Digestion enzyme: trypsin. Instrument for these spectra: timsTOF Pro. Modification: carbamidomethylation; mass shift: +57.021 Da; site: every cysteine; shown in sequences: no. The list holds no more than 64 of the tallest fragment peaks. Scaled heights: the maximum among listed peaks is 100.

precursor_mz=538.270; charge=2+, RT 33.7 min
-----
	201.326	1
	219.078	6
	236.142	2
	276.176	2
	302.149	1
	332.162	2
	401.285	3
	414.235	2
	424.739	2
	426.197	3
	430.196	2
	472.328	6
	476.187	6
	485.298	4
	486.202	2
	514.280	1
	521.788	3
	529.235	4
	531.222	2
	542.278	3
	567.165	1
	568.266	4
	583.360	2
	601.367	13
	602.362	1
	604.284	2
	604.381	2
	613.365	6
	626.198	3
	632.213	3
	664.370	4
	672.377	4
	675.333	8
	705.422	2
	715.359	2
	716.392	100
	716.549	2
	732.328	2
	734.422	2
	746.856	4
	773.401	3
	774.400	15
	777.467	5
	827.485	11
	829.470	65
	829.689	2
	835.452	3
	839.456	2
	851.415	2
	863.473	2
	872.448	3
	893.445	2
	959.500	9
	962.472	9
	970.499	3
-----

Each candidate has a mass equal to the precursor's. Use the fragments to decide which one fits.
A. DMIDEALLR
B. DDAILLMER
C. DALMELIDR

A
The number of matched b and y ions is 5 for A, 0 for B and 0 for C.

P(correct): 99%
Fragment annotation:
m/z 219.08: a2
m/z 332.16: a3
m/z 401.29: y3
m/z 472.33: y4
m/z 583.36: y5-H2O
m/z 601.37: y5
m/z 716.39: y6
m/z 829.47: y7